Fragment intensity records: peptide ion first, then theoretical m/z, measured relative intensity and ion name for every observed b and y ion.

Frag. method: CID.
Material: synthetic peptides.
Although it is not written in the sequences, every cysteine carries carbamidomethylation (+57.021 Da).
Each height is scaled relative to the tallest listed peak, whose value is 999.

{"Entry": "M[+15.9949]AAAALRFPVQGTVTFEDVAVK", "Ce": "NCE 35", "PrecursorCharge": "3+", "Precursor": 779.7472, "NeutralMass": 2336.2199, "mz": [219.080,246.181,290.117,317.218,351.192,361.154,404.216,416.287,424.726,432.191,454.740,473.252,504.274,522.787,531.314,545.275,554.798,583.309,586.816,615.327,647.338,660.356,665.850,696.872,701.376,715.385,745.398,765.909,807.425,818.933,839.443,848.445,896.983,903.964,908.472,945.497,953.525,961.477,989.044,1007.541,1011.012,1024.562,1044.566,1046.530,1060.081,1096.064,1108.589,1165.610,1172.625,1229.646,1293.668], "intensity": [20,10,100,30,10,120,30,30,10,70,20,50,20,60,70,40,30,30,130,130,130,120,180,20,170,260,150,260,200,170,40,130,270,40,589,50,480,100,709,160,70,999,140,250,460,250,60,140,40,10,20], "label": ["b2","y2","b3","y3","b7^2","b4","y7^2","y4","b8^2","b5","y8^2","b9^2","y9^2","b10^2","y5","b6","y10^2","y11^2","b11^2","b12^2","y12^2","y6","b13^2","y13^2","b7","b14^2","y14^2","b15^2","y7","y15^2","b16^2","b8","y16^2","b17^2","y8","b9","y17^2","b18^2","y18^2","y9","b19^2","y19^2","b10","b20^2","y20^2","b21^2","y10","y11","b11","b12","y12"]}

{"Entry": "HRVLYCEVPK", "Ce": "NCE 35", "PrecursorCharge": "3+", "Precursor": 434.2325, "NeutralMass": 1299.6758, "mz": [147.113,197.121,244.166,253.664,294.167,316.657,335.195,343.234,393.236,398.189,415.211,454.731,472.277,479.732,506.320,529.266,577.792,582.316,632.307,669.383,795.371,829.414,958.456,1057.525], "intensity": [80,30,320,60,50,30,120,130,20,60,120,30,70,999,150,869,90,90,140,100,50,20,80,50], "label": ["y1","b3^2","y2","b4^2","b2","y5^2","b5^2","y3","b3","y6^2","b6^2","y7^2","y4","b7^2","b4","b8^2","b9^2","y9^2","y5","b5","y6","b6","b7","b8"]}

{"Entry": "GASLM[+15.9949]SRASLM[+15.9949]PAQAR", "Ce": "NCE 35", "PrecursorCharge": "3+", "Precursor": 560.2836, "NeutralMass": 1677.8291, "mz": [216.098,246.156,271.656,329.182,345.174,360.179,374.215,395.697,401.716,439.213,445.252,476.217,480.750,495.755,542.305,569.273,602.317,617.800,653.318,675.834,689.340,717.347,719.350,732.377,752.866,775.893,790.388,802.424,877.420,889.456,990.504,1137.539], "intensity": [20,10,120,30,120,20,40,20,60,50,70,50,30,90,999,150,250,40,30,519,170,30,60,130,20,190,50,40,50,10,50,40], "label": ["b3","y2","y5^2","b4","y6^2","b7^2","y3","b8^2","y7^2","b9^2","y4","b5","y9^2","b10^2","y5","b11^2","y11^2","b12^2","b13^2","y12^2","y6","b14^2","b7","y13^2","b15^2","y14^2","b8","y7","b9","y8","b10","b11"]}

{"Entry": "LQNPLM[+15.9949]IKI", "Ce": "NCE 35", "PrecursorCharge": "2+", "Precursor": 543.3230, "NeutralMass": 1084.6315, "mz": [242.150,260.197,260.662,356.193,373.281,422.752,477.776,486.781,520.316,566.330,633.400,713.365,730.453,826.449,844.496,954.544], "intensity": [480,100,10,190,70,30,80,100,80,40,10,110,460,220,999,20], "label": ["b2","y2","y4^2","b3","y3","y7^2","b8^2","y8^2","y4","b5","y5","b6","y6","b7","y7","b8"]}

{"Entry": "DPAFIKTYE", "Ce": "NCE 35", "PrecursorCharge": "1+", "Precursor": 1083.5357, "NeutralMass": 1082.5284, "mz": [431.193,540.266,544.277,653.350,672.372,773.419,800.419,871.456,936.483,968.509], "intensity": [80,100,180,80,50,160,80,50,250,999], "label": ["b4","y4","b5","y5","b6","b7","y6","y7","b8","y8"]}

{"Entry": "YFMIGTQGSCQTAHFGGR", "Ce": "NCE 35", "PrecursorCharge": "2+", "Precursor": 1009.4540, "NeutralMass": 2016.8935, "mz": [289.162,311.139,436.230,442.180,555.264,573.289,589.262,612.285,644.326,653.291,703.815,732.326,745.374,788.868,791.842,841.391,854.388,865.377,873.433,893.887,898.413,927.922,985.445,1033.463,1120.495,1177.517,1273.534,1305.575,1406.623,1445.619,1463.644,1576.729,1582.678,1729.746,1843.789], "intensity": [40,160,480,280,160,799,80,120,480,80,200,639,519,639,120,120,919,80,240,160,120,240,80,360,320,999,120,440,280,160,639,160,200,280,80], "label": ["y3","b2","y4","b3","b4","y5","y11^2","b5","y6","y12^2","y13^2","y14^2","y7","y15^2","b14^2","b7","y16^2","b15^2","y8","b16^2","b8","y17^2","b9","y9","y10","y11","b11","y12","y13","b13","y14","y15","b14","b15","b17"]}

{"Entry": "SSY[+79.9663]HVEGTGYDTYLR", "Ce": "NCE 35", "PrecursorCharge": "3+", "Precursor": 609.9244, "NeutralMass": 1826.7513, "mz": [175.119,226.137,276.661,288.203,327.618,334.174,392.139,415.706,418.101,420.650,444.217,451.266,471.174,494.740,499.684,523.251,552.314,555.160,581.216,587.772,637.307,638.730,654.228,667.341,689.253,705.836,770.785,783.271,827.351,830.404,840.292,870.867,887.426,941.340,988.473,998.362,1045.495,1161.425], "intensity": [30,10,30,80,40,30,110,110,30,50,190,260,220,100,210,240,529,110,460,440,20,360,140,999,140,30,100,300,270,350,130,40,370,100,20,160,90,20], "label": ["y1","y3^2","y4^2","y2","b5^2","y5^2","b6^2","y6^2","b3","b7^2","y7^2","y3","b8^2","y8^2","b9^2","y9^2","y4","b4","b10^2","y10^2","y11^2","b11^2","b5","y5","b12^2","y12^2","b13^2","b6","y13^2","y6","b7","y14^2","y7","b8","y8","b9","y9","b10"]}

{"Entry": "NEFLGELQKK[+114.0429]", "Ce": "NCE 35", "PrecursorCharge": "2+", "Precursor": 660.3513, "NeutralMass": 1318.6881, "mz": [244.093,261.156,380.222,389.251,391.161,408.732,465.274,504.245,517.309,530.277,538.809,561.267,603.330,630.393,690.309,759.436,803.393,816.457,929.541,931.452,1059.547,1076.610], "intensity": [200,70,20,200,769,20,50,190,280,80,420,140,729,360,120,250,110,999,470,60,30,360], "label": ["b2","y1","y5^2","y2","b3","y6^2","y7^2","b4","y3","b9^2","y8^2","b5","y9^2","y4","b6","y5","b7","y6","y7","b8","b9","y8"]}

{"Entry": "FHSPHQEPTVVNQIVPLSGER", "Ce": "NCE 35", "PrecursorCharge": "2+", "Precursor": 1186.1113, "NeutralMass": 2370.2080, "mz": [372.167,448.215,561.299,606.278,658.352,734.337,757.420,863.379,870.504,883.476,952.005,998.563,1000.532,1044.048,1061.480,1112.606,1160.548,1211.674,1259.617,1310.743,1373.660,1411.790,1501.718,1508.843,1614.802,1637.886,1713.871,1765.944,1903.003,1924.008], "intensity": [20,40,20,30,769,50,220,260,80,20,549,70,999,420,10,270,100,240,90,50,40,30,30,669,120,210,360,90,30,20], "label": ["b3","y4","y5","b5","y6","b6","y7","b7","y8","y16^2","y17^2","y9","y18^2","y19^2","b9","y10","b10","y11","b11","y12","b12","y13","b13","y14","b14","y15","b15","y16","y17","b17"]}